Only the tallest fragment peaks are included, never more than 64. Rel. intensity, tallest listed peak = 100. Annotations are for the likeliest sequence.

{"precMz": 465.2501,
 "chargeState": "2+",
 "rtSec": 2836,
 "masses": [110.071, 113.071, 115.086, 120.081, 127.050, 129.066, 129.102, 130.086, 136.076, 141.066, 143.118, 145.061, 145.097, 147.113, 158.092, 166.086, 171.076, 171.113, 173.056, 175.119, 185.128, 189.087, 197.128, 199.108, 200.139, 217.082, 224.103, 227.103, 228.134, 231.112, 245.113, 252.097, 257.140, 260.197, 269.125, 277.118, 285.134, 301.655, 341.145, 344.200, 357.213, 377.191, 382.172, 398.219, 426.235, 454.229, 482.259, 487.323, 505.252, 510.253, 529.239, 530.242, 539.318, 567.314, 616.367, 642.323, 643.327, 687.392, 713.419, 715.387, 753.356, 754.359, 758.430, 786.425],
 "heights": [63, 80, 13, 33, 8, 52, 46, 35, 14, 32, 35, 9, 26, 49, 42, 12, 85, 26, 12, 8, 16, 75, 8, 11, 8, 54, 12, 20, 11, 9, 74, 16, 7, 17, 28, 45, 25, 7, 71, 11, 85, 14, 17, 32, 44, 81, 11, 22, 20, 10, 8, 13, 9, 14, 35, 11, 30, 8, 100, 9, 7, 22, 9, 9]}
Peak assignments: [(129.102, "y1-H2O"), (130.086, "y1-NH3"), (147.113, "y1"), (189.087, "a2"), (217.082, "b2"), (260.197, "y2"), (341.145, "int. PEN"), (357.213, "y6^2"), (454.229, "int. PENI"), (487.323, "y4"), (567.314, "int. PENII"), (616.367, "y5"), (713.419, "y6")]
Peptide call: TDPENIIK [secure]
Error: -1.0 ppm | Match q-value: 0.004 | Taxon: Bos taurus | Neutral mass: 928.486 Da | Specificity: one end was not made by the enzyme | Stretches of unproven order: T1-D2, N5-I6

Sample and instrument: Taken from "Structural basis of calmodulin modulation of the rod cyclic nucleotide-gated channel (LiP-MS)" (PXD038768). Sample origin: Bos taurus. Digestion: trypsin. MS2 spectra: HCD, acquired on Orbitrap Exploris 480.